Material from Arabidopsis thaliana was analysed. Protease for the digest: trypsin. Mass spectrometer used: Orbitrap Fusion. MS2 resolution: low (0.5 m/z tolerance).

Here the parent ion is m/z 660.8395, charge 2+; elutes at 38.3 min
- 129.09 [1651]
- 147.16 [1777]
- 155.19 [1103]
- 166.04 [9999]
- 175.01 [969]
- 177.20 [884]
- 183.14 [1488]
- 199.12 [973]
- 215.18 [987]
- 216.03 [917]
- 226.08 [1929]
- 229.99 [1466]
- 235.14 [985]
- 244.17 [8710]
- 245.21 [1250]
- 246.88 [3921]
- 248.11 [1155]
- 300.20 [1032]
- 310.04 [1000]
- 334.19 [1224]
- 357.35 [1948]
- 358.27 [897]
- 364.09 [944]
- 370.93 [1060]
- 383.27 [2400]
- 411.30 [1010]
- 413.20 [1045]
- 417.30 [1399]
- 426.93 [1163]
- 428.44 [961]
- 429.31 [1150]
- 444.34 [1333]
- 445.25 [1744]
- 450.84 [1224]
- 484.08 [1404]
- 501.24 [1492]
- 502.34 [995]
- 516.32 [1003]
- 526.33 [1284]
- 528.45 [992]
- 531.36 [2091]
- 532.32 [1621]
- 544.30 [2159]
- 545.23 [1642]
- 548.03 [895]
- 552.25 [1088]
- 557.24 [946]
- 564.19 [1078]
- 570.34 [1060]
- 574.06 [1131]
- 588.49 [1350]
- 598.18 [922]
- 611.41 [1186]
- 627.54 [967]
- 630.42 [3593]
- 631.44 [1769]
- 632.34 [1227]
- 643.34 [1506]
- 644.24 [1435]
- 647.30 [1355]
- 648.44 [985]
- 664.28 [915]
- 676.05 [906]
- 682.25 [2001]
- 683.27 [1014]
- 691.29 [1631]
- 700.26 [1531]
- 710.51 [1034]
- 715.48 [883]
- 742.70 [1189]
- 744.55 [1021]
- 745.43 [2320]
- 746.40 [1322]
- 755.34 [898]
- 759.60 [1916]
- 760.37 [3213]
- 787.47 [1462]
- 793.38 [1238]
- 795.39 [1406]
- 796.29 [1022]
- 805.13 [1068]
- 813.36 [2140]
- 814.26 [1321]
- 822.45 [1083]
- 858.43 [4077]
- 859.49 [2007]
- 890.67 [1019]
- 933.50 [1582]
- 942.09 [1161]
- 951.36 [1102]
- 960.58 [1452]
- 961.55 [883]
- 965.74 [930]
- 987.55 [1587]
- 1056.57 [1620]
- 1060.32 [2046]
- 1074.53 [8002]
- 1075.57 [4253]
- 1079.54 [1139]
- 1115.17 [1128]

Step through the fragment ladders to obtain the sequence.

A neutral mass of 1319.664 Da follows from the precursor at m/z 660.8395 with charge 2+.

y ladder from the C-terminus, baseline water + proton = 19.018:
y1 147.16: +128.14 = K/Q
y2 244.17: +97.01 = P
y3 357.35: +113.18 = L/I
y4 444.34: +86.99 = S
y5 531.36: +87.02 = S
y6 630.42: +99.06 = V
y7 745.43: +115.01 = D
y8 858.43: +113.00 = L/I
y9 987.55: +129.12 = E
y10 1074.53: +86.98 = S
Spacing between the final y ion and MH+: 246.14 = a gap that may be D + M, or F + V, or M(+15.99) + V (this step gives no order)

Take a proton (1.007) as the start and read the b series from the N-terminus:
b(n) 334.19: +333.18 = a gap that may be F + W, or M(+15.99) + W (this step gives no order)
b(n) 691.29: +357.10 = a gap, left open

Putting the steps together: [gap 246.14]SELDVSSLP(K/Q). This is not a full sequence. L stands for leucine or isoleucine, which have the same mass.

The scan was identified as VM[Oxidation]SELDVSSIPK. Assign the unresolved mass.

VM[Oxidation] weighs 246.104, for the gap of 246.14.
Whole peptide: calculated 1319.664 Da, measured 1319.664.

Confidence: 0.99
Assigned peaks: 129.09 y1-H2O | 147.16 y1 | 244.17 y2 | 334.19 b3 | 357.35 y3 | 444.34 y4 | 445.25 b4-H2O | 531.36 y5 | 630.42 y6 | 631.44 y6 13C | 691.29 b6 | 745.43 y7 | 746.40 y7 13C | 858.43 y8 | 859.49 y8 13C | 987.55 y9 | 1056.57 y10-H2O | 1074.53 y10 | 1075.57 y10 13C